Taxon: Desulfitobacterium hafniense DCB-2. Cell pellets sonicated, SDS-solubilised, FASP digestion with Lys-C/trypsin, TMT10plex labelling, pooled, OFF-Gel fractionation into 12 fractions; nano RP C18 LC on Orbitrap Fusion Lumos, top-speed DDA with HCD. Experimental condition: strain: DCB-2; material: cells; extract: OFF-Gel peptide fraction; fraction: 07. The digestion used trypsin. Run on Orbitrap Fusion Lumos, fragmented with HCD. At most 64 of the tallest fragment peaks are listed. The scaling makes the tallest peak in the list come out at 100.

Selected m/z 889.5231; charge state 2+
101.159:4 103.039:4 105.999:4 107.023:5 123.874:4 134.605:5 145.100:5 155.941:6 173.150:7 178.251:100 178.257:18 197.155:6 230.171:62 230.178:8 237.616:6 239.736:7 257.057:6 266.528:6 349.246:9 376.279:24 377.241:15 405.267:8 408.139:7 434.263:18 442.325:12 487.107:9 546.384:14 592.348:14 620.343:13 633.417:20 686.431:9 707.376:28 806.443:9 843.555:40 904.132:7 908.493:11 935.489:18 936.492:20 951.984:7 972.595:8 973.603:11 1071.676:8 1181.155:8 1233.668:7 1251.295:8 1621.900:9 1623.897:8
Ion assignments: y1 +K(+229.16) at 376.279 | y3 +GL at 546.384 | y4 +S at 633.417 | y6 +PL at 843.555 | y7 +E at 972.595 | y8 +V at 1071.676 | b1 +(+229.16)-F at 377.241 | b2 +G at 434.263 | b3 +W at 620.343 | b4 +S at 707.376 | b5 +V at 806.443 | b6 +E at 935.489 | a1 at 349.246 | a3 at 592.348 | cleaved tag at 230.171 | b6 13C at 936.492
Candidates, best first: {"(+229.16)-FGWSVEPLSGLK(+229.16)": "99%"}
Elemental formula: C79[13C]8H134N16[15N]2O21; Monoisotopic mass: 1777.0180 Da; Source protein: Cobalamin (Vitamin B12) biosynthesis CbiG protein (Dhaf_1299, B8G237); Protein's organism: Desulfitobacterium hafniense; Neutral mass: 1777.032 Da; Stretches of unproven order: P7-L8, G10-L11